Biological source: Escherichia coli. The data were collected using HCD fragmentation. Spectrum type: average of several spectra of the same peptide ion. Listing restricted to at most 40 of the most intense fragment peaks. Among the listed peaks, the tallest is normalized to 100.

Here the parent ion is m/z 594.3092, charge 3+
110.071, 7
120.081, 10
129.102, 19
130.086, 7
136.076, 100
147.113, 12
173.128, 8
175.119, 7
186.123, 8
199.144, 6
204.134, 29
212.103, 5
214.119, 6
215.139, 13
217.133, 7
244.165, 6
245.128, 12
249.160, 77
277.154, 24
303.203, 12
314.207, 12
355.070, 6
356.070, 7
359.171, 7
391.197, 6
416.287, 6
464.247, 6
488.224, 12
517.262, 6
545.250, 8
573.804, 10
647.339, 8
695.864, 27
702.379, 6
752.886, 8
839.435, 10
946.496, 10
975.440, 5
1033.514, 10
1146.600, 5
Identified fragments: 110.071: imm. H | 120.081: imm. F | 129.102: y_1-H2O | 130.086: y_1-NH3 | 136.076: imm. Y | 147.113: y_1 | 186.123: y_2-H2O | 204.134: y_2 | 212.103: internal-NP | 217.133: internal-PF-CO | 245.128: internal-PF | 249.160: a_2 | 277.154: b_2 | 303.203: y_3 | 359.171: internal-NPF | 391.197: b_3 | 416.287: y_4 | 464.247: y_13^3 | 517.262: y_10^2 | 573.804: y_11^2 | 647.339: y_12^2 | 695.864: y_13^2 | 702.379: y_7 | 752.886: y_14^2 | 839.435: y_8 | 1033.514: y_10 | 1146.600: y_11
Call: YLNPFIGHHNGDIVGK (prob. 99%)
Formula: C82H121N23O22
Calculated mass: 1779.9057 Da
Order not shown by the fragments: Y1-L2, G7-H8, N10-D12